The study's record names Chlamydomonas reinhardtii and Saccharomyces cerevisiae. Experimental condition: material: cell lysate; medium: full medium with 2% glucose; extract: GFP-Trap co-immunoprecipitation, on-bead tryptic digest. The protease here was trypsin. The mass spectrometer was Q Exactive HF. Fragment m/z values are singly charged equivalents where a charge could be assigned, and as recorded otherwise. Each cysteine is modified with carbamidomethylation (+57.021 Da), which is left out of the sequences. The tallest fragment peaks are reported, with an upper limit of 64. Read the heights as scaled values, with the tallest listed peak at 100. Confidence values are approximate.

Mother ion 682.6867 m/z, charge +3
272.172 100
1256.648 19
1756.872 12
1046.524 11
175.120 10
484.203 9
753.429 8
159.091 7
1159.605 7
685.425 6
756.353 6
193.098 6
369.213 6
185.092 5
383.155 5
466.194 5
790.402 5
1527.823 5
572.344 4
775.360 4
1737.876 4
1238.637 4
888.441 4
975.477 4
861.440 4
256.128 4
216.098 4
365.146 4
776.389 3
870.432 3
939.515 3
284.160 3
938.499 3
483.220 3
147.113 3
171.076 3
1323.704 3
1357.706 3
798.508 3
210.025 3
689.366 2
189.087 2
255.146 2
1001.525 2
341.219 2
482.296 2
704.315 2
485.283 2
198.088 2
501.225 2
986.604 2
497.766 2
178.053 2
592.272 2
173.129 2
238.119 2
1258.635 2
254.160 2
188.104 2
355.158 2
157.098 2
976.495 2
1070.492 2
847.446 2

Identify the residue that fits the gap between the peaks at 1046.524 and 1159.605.
The two peaks differ by 113.081; this matches leucine or isoleucine (L/I), residue mass 113.084.

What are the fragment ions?
y(1): 175.120
y(2): 272.172
y(6): 689.366
y(7): 790.402
y(8): 861.440
y(9): 975.477
y(10): 1046.524
y(11): 1159.605
y(15): 1527.823
b(2): 216.098
b(13): 1256.648
b(14): 1357.706
y(2)-H2O: 254.160
y(2)-NH3: 255.146
b(2)-H2O: 198.088
b(5)-H2O: 501.225
b(8)-H2O: 756.353
b(9)-NH3: 870.432
b(13)-H2O: 1238.637
b(18)-H2O: 1756.872
a(2): 188.104
int PS-CO: 157.098
int ST-H2O: 171.076
int PS: 185.092
int ST: 189.087
int PSA-H2O: 238.119
int PSA: 256.128
int PSAL: 369.213
int PSALI: 482.296

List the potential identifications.
QSTTTPSALIANATSSKDPR, probability 99%

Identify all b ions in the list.
b2, b13 and b14.

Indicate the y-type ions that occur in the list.
y1, y2, y6, y7, y8, y9, y10, y11 and y15.